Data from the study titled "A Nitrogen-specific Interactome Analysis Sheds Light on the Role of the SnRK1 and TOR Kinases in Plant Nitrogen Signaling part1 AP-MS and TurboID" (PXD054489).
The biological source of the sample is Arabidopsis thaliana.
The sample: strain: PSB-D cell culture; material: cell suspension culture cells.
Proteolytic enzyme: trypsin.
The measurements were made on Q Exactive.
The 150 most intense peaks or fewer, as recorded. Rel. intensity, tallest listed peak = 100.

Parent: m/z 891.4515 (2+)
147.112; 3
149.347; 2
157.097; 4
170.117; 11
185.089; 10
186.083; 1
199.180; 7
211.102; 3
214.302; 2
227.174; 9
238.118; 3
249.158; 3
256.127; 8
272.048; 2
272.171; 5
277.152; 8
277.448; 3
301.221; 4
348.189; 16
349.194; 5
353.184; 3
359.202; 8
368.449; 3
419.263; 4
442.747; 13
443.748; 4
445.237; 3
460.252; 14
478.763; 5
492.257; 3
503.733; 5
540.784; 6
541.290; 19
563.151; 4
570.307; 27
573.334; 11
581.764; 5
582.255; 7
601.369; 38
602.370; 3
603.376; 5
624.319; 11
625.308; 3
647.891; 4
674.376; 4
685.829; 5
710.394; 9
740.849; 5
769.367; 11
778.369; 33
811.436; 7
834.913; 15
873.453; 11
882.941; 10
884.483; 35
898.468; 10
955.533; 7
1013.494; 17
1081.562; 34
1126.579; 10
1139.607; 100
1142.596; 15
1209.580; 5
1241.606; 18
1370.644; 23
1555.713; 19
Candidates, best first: {"ILGQEDLDSTHITSPR": "high, 99%"}
Elemental formula: C75H124N22O28
Monoisotopic mass: 1780.8955 Da
Precursor mass error: -4.0 ppm
Explained intensity: 38%
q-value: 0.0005
Neutral mass: 1780.888 Da
Stretches of unproven order: G3-Q4, P15-R16
Peak identities:
  272.171 y2 +PR
  359.202 y3 +S
  460.252 y4 +T
  573.334 y5 +I
  710.394 y6 +H
  811.436 y7 +T
  898.468 y8 +S
  1013.494 y9 +D
  1126.579 y10 +L
  1241.606 y11 +D
  1370.644 y12 +E
  685.829 y12^2+
  1555.713 y14 +GQ
  778.369 y14^2+
  834.913 y15^2+ +L
  227.174 b2 +IL
  541.290 b5 +GQE
  1209.580 b11
  740.849 y13-H2O^2+
  769.367 y14-H2O^2+
  199.180 a2
  882.941 precursor-NH3^2+